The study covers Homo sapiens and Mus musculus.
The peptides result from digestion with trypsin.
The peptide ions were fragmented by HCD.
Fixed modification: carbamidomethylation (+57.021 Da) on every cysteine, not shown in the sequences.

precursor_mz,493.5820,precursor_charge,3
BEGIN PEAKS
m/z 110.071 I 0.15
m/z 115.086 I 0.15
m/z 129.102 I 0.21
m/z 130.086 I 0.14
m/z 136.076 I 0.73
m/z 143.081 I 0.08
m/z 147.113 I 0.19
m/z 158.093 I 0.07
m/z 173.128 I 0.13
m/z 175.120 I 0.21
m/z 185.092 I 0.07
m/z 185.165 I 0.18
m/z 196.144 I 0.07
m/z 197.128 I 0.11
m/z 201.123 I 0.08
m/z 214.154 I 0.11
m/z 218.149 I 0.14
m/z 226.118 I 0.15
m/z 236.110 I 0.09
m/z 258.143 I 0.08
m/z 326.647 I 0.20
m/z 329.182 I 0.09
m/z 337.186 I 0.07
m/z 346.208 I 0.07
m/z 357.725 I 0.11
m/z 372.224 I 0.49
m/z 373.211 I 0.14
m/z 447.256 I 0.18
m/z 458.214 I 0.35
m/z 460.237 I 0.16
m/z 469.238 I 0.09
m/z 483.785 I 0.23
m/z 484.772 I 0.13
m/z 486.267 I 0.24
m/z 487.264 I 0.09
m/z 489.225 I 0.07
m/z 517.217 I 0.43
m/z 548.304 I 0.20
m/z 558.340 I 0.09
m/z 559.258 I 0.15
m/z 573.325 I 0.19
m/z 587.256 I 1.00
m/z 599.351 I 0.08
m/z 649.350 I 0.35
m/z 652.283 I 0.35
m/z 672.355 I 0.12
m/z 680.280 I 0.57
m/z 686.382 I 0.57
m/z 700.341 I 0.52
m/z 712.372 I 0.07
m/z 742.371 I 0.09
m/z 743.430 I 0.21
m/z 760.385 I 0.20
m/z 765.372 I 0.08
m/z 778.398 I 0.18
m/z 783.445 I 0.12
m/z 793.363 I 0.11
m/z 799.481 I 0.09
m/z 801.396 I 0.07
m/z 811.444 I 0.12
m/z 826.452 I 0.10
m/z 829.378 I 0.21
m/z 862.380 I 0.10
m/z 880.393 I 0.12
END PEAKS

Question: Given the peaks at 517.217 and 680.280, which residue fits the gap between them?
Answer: The match is tyrosine (Y): gap 163.063, residue mass 163.063.

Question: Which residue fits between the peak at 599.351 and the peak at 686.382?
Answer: The difference is 87.031, which corresponds to serine (S), residue mass 87.032.

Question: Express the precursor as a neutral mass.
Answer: Evaluating 3 × (m/z − 1.00728) gives 1477.724 Da.

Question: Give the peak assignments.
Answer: 147.11 [y1 +K], 372.22 [y3 +PQ], 486.27 [y4 +N], 599.35 [y5 +I], 686.38 [y6 +S], 517.22 [b4], 680.28 [b5 +Y], 793.36 [b6 +L], 880.39 [b7 +S], 129.10 [y1-H2O], 130.09 [y1-NH3], 258.14 [y2-NH3], 469.24 [y4-NH3], 862.38 [b7-H2O], 489.23 [a4], 652.28 [a5], 765.37 [a6], 136.08 [Y immonium]

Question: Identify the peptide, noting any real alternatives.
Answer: {"ERACYLSINPQK": "90%"}
Probably mixed in: RWDELETTTQAK, 3+, precursor 493.25. Ions: 218.15 [y2], 346.21 [y3], 447.26 [y4], 458.21 [b3], 548.30 [y5], 587.26 [b4], 649.35 [y6], 700.34 [b5], 778.40 [y7], 829.38 [b6]